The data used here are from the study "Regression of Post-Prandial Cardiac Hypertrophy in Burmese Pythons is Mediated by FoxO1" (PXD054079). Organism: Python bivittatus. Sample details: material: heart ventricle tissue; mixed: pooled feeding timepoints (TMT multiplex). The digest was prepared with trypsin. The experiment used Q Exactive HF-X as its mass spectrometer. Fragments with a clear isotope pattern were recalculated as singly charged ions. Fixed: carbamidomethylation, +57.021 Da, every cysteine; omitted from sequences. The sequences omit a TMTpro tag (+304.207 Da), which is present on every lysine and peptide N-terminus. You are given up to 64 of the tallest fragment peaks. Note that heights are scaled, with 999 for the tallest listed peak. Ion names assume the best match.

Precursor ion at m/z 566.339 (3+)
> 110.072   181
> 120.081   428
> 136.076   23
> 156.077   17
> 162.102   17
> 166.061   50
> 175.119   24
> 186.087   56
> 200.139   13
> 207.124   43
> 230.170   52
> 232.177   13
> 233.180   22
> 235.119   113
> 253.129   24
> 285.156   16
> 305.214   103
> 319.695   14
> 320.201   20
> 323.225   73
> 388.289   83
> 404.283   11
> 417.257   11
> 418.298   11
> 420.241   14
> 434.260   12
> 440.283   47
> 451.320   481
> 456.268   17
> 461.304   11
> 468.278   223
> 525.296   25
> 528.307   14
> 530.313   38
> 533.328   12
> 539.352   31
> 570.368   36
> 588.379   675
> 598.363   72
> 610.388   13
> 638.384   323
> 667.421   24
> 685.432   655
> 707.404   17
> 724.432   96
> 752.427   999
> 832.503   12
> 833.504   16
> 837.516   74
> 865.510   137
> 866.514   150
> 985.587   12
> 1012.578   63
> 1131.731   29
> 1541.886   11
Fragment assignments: 110.072 immonium H | 120.081 immonium F | 136.076 immonium Y | 186.087 int(AN) | 207.124 int(PH-CO) | 235.119 int(PH) | 285.156 int(VAN) | 305.214 cleaved tag | 440.283 a1 | 451.320 y1 | 468.278 b1 | 530.313 y6^2+ | 539.352 a2 | 570.368 y2-H2O | 588.379 y2 | 610.388 a3 | 638.384 b3 | 667.421 y3-H2O | 685.432 y3 | 724.432 a4 | 752.427 b4 | 832.503 y4 | 837.516 a5 | 865.510 b5 | 866.514 b5 isotope | 1012.578 b6
Possible peptides:
  YVANIFPHK [99%]
Modifications: only the fixed ones | Theoretical neutral mass: 1695.9958 Da | Matched intensity: 88% | Backbone bonds with an ion: 7 of 8 | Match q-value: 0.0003 | Source protein: inorganic diphosphatase (LOC103063228, A0A9F5N745) | Protein's organism: Python bivittatus